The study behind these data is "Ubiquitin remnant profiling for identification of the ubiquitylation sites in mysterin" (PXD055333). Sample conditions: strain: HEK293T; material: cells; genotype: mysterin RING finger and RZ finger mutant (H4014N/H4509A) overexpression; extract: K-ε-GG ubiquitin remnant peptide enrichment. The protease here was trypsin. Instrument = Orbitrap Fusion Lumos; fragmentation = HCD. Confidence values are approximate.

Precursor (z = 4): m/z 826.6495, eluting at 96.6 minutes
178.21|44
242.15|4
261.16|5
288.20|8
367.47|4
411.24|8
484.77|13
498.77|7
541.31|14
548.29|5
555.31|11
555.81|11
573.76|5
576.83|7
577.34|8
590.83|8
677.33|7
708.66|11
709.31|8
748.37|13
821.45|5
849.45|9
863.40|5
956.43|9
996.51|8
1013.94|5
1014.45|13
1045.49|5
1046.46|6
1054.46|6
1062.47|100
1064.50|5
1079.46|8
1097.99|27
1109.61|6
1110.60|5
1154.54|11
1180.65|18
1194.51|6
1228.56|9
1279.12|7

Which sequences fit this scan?
(-17.03)-QEK(+114.04)RPLFLAPDFDRWLDESDAEMELR
Estimated probability: 0.99

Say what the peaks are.
int LF = 261.16 | y2 = 288.20 | b7++ = 498.77 | y4 = 548.29 | b8++ = 555.31 | b8++ isotope = 555.81 | b9++ = 590.83 | y5 = 677.33 | y17+++ = 708.66 | y6 = 748.37 | b6 = 849.45 | y7 = 863.40 | y15++ = 956.43 | b7 = 996.51 | y16++ = 1013.94 | y17++ = 1062.47 | y9 = 1079.46 | y18++ = 1097.99 | b8 = 1109.61 | y19++ = 1154.54 | b9 = 1180.65 | y10 = 1194.51

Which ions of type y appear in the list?
y2, y4, y5, y6, y7, y9, y10, y15, y16, y17, y18 and y19.